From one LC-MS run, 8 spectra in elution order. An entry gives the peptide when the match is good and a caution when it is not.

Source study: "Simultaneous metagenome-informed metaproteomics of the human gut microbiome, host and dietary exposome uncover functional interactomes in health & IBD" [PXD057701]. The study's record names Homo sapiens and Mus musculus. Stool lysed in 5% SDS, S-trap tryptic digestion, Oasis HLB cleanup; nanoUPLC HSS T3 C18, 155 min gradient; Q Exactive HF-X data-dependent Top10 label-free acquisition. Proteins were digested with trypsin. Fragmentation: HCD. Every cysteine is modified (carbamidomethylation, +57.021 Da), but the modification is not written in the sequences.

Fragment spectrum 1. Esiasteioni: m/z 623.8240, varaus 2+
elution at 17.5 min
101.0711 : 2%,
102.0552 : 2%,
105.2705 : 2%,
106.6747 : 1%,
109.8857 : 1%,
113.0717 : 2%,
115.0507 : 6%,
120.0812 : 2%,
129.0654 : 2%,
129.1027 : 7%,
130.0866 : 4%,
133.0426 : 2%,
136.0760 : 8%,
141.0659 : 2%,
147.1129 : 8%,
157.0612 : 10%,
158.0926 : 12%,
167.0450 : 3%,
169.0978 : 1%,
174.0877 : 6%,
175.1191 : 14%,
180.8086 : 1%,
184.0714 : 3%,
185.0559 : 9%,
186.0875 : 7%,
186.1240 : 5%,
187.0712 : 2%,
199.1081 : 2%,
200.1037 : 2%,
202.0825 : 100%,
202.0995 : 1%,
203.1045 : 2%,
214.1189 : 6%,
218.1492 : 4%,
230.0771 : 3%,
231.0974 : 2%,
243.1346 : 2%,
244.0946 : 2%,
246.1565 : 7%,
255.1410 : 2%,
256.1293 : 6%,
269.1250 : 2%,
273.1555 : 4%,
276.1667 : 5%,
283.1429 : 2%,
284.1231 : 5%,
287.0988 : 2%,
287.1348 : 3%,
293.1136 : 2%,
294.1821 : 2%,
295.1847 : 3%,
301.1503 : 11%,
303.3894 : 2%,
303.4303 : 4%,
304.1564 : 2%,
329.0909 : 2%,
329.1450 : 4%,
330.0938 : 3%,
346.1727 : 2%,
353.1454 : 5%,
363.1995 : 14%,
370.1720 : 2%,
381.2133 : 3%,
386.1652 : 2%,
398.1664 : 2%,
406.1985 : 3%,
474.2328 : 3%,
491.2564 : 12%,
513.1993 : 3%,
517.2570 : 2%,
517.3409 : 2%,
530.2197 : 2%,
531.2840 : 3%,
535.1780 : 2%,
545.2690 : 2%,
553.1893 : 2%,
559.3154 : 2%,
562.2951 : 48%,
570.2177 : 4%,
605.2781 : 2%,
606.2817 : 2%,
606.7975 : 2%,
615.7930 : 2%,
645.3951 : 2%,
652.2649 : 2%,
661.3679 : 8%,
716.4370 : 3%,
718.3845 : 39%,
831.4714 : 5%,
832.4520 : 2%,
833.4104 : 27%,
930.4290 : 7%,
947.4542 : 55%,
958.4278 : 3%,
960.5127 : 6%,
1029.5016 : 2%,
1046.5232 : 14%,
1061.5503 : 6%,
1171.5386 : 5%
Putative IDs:
  NATEDAQTLRK	high
Monoisotopic mass: 1245.6313 Da | Error: +1.7 ppm | Intensity explained: 12% | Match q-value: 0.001 | Protein: Annexin A4 (Anxa4, P97429)
Fragment ions: 101.0711 Q immonium; 102.0552 E immonium; 129.1027 y1-H2O; 130.0866 y1-NH3; 147.1129 y1; 158.0926 a2; 186.0875 b2; 269.1250 b3-H2O; 287.1348 b3; 398.1664 b4-H2O; 513.1993 b5-H2O; 517.3409 y4; 531.2840 y9^2+; 645.3951 y5; 716.4370 y6; 831.4714 y7; 960.5127 y8; 1061.5503 y9

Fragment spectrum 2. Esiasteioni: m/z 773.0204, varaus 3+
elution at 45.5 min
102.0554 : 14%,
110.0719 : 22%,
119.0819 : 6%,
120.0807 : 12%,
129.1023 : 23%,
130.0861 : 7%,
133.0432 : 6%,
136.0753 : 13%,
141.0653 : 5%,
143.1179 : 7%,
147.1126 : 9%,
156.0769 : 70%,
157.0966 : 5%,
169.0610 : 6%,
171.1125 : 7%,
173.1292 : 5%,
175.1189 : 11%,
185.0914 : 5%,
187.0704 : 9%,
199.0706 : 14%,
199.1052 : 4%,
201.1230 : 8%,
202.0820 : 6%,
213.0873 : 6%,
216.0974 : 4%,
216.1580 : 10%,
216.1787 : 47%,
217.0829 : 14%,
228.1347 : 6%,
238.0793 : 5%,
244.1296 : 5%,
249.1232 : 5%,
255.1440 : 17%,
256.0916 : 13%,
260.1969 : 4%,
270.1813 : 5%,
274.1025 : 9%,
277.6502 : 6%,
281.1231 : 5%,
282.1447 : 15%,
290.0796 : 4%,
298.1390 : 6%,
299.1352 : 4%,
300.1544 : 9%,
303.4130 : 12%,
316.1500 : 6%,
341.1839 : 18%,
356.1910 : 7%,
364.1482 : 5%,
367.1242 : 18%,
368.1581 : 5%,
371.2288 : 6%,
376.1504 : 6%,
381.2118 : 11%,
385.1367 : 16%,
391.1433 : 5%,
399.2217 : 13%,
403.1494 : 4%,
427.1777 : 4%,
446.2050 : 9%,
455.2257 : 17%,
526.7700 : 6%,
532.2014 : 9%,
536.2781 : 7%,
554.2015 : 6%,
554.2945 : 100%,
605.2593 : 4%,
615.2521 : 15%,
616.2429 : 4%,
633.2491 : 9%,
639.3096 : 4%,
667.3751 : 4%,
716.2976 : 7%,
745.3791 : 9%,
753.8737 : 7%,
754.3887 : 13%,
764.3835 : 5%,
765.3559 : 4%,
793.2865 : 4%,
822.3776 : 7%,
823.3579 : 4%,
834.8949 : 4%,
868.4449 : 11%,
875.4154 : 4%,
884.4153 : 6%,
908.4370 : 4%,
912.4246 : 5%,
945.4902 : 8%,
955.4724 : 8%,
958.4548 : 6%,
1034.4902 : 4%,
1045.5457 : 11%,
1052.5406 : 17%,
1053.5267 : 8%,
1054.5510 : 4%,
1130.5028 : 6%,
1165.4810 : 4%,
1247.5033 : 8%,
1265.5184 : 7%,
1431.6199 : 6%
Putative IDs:
  EGSEFTCPDKNPSNSIPTTVH	very high
Monoisotopic mass: 2316.0328 Da | Error: +2.8 ppm | Intensity explained: 59% | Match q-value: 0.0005 | Protein: Phospholipase B1, membrane-associated (Plb1, Q3TTY0)
Fragment ions: 102.0554 a1; 110.0719 H immonium; 120.0807 F immonium; 133.0432 C(cam) immonium; 156.0769 y1; 157.0966 internal-PS-CO; 169.0610 b2-H2O; 171.1125 internal-PT-CO; 173.1292 internal-SI-CO; 185.0914 internal-PS; 187.0704 b2; 199.0706 internal-SE-H2O; 199.1052 internal-PT; 201.1230 internal-SI; 202.0820 internal-SN; 213.0873 internal-PD; 217.0829 internal-SE; 244.1296 internal-DK; 249.1232 internal-FT; 255.1440 y2; 256.0916 b3-H2O; 274.1025 b3; 277.6502 y5^2+; 281.1231 internal-NPS-H2O; 282.1447 internal-PTT-H2O; 299.1352 internal-NPS; 300.1544 internal-PTT; 356.1910 y3; 364.1482 internal-SEF; 385.1367 b4-H2O; 399.2217 internal-SIPT; 403.1494 b4; 455.2257 internal-PDKN; 526.7700 y10^2+; 532.2014 b5-H2O; 536.2781 y5-H2O; 554.2945 y5; 633.2491 b11^2+; 639.3096 internal-PDKNPS; 667.3751 y6; 716.2976 b13-H2O^2+; 745.3791 y14-NH3^2+; 753.8737 y14^2+; 793.2865 b7-H2O; 868.4449 y8; 875.4154 y16-H2O^2+; 884.4153 y16^2+; 955.4724 y9; 1052.5406 y10; 1247.5033 b11-H2O; 1265.5184 b11

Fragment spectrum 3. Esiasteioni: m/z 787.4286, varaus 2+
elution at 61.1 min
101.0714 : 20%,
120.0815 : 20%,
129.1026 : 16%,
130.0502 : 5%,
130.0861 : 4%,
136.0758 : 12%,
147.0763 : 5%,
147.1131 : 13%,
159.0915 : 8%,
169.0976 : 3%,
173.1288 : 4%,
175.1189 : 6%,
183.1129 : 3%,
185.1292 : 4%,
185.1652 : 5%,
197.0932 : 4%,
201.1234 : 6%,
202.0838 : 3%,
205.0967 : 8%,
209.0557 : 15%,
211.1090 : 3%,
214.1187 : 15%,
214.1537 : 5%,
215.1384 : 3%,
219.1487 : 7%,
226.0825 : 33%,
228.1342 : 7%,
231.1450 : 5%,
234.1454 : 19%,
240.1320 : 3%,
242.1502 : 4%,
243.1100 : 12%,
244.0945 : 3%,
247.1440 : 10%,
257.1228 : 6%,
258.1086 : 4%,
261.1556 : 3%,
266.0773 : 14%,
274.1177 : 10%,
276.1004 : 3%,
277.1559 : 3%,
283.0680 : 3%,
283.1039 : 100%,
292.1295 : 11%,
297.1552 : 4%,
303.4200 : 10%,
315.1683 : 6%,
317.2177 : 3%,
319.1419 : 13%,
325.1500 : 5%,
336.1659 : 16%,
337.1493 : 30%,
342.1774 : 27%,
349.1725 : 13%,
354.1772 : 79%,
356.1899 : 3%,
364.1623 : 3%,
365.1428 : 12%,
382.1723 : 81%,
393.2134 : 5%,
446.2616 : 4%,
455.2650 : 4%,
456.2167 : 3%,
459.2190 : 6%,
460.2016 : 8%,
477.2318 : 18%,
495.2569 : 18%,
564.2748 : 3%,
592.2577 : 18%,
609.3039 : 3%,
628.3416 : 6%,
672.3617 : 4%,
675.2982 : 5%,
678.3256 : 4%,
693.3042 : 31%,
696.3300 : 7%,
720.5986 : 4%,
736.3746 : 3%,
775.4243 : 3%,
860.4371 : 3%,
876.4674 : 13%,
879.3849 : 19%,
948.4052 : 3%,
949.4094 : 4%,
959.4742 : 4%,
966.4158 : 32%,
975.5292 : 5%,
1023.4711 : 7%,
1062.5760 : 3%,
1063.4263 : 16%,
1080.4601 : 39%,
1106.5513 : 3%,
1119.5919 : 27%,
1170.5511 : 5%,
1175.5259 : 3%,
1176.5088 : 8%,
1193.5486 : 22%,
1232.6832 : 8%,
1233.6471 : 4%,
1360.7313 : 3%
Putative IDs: no peptide assigned

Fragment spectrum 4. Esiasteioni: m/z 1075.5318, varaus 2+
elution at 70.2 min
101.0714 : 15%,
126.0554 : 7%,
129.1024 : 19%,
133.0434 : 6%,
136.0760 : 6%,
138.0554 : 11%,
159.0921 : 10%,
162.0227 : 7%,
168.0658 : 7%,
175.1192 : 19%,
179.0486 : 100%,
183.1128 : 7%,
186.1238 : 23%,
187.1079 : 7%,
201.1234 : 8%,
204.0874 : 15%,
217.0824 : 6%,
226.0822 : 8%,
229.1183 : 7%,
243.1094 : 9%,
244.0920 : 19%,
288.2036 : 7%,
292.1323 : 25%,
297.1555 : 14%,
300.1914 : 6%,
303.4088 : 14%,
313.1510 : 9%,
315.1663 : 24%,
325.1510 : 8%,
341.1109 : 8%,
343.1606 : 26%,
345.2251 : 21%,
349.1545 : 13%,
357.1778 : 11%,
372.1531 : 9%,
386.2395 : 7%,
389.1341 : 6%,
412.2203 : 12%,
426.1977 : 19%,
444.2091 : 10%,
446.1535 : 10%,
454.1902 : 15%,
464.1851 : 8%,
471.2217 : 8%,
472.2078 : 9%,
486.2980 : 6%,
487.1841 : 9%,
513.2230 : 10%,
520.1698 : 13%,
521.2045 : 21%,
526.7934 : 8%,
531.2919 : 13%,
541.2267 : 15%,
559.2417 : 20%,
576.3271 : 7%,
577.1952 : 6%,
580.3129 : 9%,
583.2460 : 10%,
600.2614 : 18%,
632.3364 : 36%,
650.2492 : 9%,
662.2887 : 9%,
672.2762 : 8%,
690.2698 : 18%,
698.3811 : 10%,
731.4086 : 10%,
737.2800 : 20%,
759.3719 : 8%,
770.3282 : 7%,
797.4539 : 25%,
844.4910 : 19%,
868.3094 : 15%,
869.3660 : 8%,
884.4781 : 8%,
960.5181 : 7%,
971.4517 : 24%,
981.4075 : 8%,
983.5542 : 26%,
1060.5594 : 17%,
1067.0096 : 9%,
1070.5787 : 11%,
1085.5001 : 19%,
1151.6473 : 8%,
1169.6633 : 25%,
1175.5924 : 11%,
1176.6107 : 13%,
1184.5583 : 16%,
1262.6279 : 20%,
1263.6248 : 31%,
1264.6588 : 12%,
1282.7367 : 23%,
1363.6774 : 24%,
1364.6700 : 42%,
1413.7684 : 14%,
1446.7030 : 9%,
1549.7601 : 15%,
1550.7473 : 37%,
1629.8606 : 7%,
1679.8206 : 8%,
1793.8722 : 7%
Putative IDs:
  LSGKPTNVSVSVIMSEGDGIC	very high
Monoisotopic mass: 2149.0395 Da | Error: +4.4 ppm | Intensity explained: 36% | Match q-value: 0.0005
Fragment ions: 133.0434 C(cam) immonium; 179.0486 y1; 183.1128 b2-H2O; 201.1234 b2; 292.1323 y2; 297.1555 internal-TNV-H2O; 300.1914 internal-SVI; 313.1510 internal-PTN; 315.1663 internal-TNV; 343.1606 internal-GDGI; 349.1545 y3; 386.2395 b4; 412.2203 internal-PTNV; 464.1851 y4; 521.2045 y5; 526.7934 b11-H2O^2+; 576.3271 b12-H2O^2+; 650.2492 y6; 698.3811 b7; 737.2800 y7; 797.4539 b8; 868.3094 y8; 884.4781 b9; 981.4075 y9; 983.5542 b10; 1067.0096 parent-NH3^2+; 1070.5787 b11; 1151.6473 b12-H2O; 1169.6633 b12; 1282.7367 b13; 1413.7684 b14; 1629.8606 b16

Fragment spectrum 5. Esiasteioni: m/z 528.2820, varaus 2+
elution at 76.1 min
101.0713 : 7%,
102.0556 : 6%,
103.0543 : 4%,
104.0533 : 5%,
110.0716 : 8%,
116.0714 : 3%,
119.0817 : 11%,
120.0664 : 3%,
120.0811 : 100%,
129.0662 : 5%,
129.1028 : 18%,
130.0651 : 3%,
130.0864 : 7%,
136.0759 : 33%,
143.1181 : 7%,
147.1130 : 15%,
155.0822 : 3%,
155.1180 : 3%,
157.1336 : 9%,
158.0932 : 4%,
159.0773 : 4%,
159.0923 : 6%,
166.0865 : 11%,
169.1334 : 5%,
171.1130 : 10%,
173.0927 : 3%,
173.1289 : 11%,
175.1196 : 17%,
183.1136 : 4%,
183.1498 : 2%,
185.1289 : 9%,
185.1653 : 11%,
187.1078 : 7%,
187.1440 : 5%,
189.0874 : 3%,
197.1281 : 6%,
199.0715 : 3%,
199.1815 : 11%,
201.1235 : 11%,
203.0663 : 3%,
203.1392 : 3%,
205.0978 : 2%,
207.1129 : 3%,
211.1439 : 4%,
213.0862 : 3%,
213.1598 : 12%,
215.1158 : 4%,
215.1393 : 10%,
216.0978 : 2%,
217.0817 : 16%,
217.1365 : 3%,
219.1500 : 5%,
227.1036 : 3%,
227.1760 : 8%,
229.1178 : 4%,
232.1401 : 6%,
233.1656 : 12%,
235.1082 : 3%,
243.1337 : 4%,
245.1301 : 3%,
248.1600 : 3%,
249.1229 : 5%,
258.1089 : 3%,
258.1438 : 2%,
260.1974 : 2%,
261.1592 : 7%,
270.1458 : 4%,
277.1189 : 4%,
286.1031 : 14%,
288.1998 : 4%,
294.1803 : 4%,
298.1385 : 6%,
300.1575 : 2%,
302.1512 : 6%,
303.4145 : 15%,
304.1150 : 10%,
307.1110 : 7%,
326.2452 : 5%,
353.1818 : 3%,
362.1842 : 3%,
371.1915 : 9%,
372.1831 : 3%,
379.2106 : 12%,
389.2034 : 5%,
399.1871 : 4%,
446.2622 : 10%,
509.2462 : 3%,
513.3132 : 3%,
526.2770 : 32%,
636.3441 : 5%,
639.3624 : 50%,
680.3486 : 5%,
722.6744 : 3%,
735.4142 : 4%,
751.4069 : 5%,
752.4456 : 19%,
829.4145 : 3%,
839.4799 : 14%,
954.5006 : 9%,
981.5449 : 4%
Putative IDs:
  TS(fo)SILFFGR	moderate
  (fo)-TSSILFFGR	very low
Positional isomers that this scan does not fully resolve.
Protein: Squamous cell carcinoma antigen 2 (Scca2, Q9Z2G2)
Fragment ions, assuming the first: 120.0811 F immonium; 158.0932 y1-NH3; 173.1289 internal-SI-CO; 175.1196 y1; 183.1136 internal-SI-H2O; 189.0874 a2; 199.0715 b2-H2O; 199.1815 internal-IL-CO; 201.1235 internal-SI; 203.0663 internal-S(fo)S; 205.0978 internal-FG; 215.1158 y2-NH3; 217.0817 b2; 227.1760 internal-IL; 232.1401 y2; 233.1656 internal-LF-CO; 261.1592 internal-LF; 286.1031 b3-H2O; 304.1150 b3; 362.1842 y3-NH3; 379.2106 y3; 399.1871 b4-H2O; 509.2462 y4-NH3; 526.2770 y4; 639.3624 y5; 735.4142 y6-NH3; 752.4456 y6; 839.4799 y7; 954.5006 y8

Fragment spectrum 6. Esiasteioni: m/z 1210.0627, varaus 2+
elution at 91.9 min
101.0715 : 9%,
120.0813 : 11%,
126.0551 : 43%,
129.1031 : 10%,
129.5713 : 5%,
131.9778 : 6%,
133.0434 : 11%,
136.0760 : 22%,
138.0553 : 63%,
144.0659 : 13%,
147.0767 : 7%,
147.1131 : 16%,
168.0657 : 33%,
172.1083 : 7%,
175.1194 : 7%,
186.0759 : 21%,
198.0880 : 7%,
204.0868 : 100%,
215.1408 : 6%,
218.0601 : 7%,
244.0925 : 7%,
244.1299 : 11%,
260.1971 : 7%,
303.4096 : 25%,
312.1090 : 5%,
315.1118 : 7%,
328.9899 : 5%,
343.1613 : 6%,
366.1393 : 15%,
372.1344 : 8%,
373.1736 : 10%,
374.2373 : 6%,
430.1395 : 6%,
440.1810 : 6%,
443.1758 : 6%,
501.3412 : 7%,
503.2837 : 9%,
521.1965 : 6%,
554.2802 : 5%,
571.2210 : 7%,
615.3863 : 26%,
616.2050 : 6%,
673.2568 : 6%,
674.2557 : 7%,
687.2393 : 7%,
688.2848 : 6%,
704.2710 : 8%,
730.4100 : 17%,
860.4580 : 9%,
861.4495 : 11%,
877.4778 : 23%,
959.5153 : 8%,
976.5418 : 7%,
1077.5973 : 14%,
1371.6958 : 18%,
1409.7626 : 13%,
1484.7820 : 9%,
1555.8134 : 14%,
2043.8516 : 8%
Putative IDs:
  GCATENACALYMTVFN(deam)NIQIK	high
  GCATENACALYMTVFNN(deam)IQIK	very low
Positional isomers that this scan does not fully resolve.
Monoisotopic mass: 2418.1018 Da | Error: +3.7 ppm | Intensity explained: 36% | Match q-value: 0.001 | Protein: EP1 (Lypd8l, Q6YI28)
Fragment ions, assuming the first: 101.0715 Q immonium; 120.0813 F immonium; 129.1031 y1-H2O; 133.0434 C(cam) immonium; 136.0760 Y immonium; 147.1131 y1; 218.0601 b2; 260.1971 y2; 343.1613 internal-N(deam)NI; 372.1344 b4-H2O; 501.3412 y4; 615.3863 y5; 616.2050 b6-NH3; 687.2393 b7-NH3; 704.2710 b7; 730.4100 y6; 860.4580 y7-NH3; 877.4778 y7; 959.5153 y8-NH3; 976.5418 y8; 1077.5973 y9; 1371.6958 y11; 1484.7820 y12; 1555.8134 y13

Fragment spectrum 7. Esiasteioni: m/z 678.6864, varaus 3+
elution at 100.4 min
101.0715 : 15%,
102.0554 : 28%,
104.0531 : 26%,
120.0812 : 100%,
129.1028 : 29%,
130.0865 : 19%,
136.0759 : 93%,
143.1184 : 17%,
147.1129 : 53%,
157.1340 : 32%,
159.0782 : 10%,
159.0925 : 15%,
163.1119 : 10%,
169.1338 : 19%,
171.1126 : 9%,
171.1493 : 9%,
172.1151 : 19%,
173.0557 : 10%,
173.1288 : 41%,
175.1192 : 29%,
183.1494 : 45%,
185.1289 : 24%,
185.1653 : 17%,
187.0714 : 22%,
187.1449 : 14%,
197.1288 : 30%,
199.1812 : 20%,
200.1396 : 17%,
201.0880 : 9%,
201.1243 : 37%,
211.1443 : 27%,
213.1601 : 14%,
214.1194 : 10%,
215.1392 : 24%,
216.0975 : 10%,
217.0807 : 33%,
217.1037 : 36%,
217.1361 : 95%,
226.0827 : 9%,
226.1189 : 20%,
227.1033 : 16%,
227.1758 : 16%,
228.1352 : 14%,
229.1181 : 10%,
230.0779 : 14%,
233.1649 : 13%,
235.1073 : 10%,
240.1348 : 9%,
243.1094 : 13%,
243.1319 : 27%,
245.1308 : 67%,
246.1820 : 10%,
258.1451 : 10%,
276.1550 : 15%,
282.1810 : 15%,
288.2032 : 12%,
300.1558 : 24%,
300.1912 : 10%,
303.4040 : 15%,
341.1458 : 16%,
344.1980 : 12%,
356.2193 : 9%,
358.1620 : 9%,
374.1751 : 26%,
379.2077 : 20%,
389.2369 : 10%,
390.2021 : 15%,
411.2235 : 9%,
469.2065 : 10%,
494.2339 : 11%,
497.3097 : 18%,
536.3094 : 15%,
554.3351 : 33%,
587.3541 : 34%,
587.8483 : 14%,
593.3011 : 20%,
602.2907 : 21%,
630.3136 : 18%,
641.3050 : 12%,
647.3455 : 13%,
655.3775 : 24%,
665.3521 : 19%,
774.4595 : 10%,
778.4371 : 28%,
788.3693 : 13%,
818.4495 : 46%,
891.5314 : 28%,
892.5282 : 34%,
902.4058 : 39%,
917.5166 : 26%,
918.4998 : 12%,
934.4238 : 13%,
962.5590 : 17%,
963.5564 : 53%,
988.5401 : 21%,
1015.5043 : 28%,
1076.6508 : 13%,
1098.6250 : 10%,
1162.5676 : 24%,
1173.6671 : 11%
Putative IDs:
  DGEEADSLLLAVYTGPGPVK as its M+3 isotope	high
Monoisotopic mass: 2030.0208 Da | Intensity explained: 18% | Protein: Enteropeptidase (TMPRSS15, P98073)
Fragment ions: 102.0554 E immonium; 129.1028 y1-H2O; 130.0865 y1-NH3; 136.0759 Y immonium; 147.1129 y1; 173.0557 b2; 246.1820 y2; 497.3097 y5; 554.3351 y6; 655.3775 y7; 818.4495 y8; 917.5166 y9; 988.5401 y10

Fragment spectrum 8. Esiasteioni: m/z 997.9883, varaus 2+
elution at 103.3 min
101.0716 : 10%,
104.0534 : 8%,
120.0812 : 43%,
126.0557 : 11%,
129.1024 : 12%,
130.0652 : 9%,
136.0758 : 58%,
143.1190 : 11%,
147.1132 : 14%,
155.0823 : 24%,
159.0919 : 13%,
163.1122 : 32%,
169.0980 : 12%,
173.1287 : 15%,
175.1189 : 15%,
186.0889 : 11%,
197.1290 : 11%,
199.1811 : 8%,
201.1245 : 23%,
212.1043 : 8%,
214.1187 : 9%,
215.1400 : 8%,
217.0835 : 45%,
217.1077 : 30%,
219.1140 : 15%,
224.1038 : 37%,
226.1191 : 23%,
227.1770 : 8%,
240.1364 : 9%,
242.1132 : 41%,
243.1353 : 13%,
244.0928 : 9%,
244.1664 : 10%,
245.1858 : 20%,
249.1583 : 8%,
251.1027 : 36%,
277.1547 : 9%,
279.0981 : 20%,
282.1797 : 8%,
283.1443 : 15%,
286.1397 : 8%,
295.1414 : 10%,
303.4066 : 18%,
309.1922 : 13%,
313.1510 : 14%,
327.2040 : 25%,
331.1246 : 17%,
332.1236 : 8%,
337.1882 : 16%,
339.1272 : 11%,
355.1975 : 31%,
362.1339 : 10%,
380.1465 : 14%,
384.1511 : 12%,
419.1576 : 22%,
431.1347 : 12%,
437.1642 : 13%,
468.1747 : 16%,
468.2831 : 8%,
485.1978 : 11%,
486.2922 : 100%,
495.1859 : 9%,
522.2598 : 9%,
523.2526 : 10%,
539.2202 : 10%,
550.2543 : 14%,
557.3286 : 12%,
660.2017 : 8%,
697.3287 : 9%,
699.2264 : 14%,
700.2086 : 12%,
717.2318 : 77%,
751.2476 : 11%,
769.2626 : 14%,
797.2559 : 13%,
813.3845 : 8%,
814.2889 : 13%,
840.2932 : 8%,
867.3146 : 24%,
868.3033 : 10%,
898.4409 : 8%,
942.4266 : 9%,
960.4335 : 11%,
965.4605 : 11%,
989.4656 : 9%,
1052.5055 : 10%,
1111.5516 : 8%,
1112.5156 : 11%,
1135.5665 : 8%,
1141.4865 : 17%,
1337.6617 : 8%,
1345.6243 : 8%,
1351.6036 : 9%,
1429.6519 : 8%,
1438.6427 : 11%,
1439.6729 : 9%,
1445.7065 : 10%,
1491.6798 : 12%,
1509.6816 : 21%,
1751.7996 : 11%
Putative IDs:
  DYTGLFFCHPLSAPGSLI	very high
Monoisotopic mass: 1993.9608 Da | Error: +0.6 ppm | Intensity explained: 39% | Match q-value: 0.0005
Fragment ions: 120.0812 F immonium; 136.0758 Y immonium; 224.1038 internal-PGS-H2O; 226.1191 internal-APG; 227.1770 y2-H2O; 242.1132 internal-PGS; 245.1858 y2; 251.1027 a2; 279.0981 b2; 313.1510 internal-SAPG; 355.1975 internal-PGSL; 362.1339 b3-H2O; 380.1465 b3; 419.1576 b4-H2O; 437.1642 b4; 468.2831 y5-H2O; 486.2922 y5; 550.2543 b5; 557.3286 y6; 697.3287 b6; 989.4656 parent-NH3^2+; 1141.4865 b9; 1351.6036 b11; 1438.6427 b12; 1445.7065 y13; 1491.6798 b13-H2O; 1509.6816 b13